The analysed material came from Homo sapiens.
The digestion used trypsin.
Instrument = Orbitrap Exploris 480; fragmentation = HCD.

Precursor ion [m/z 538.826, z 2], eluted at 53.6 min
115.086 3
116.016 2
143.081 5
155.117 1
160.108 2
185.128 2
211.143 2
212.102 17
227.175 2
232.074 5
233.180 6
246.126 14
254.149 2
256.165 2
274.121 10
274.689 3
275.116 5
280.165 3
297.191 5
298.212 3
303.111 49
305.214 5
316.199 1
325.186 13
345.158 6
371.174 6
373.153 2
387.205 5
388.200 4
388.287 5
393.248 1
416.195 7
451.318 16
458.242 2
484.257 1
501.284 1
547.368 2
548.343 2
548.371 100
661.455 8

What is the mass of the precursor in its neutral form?
Computed: 1075.637 Da. Method: (m/z − 1.00728) × 2.

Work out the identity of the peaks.
115.086 a2 | 143.081 b2 | 211.143 internal LP | 227.175 internal LL | 232.074 internal AC[+57.0215] | 246.126 internal C[+57.0215]L-28 | 274.121 internal C[+57.0215]L | 275.116 a3 | 303.111 b3 | 305.214 tag ion | 345.158 internal AC[+57.0215]L | 387.205 internal C[+57.0215]LL | 388.200 a4 | 416.195 b4 | 451.318 y1 | 458.242 internal AC[+57.0215]LL | 484.257 internal C[+57.0215]LLP | 548.371 y2 | 661.455 y3

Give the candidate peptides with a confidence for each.
AAC[+57.0215]LLPK[+304.2071] - probable, 95%

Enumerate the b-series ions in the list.
b2, b3 and b4.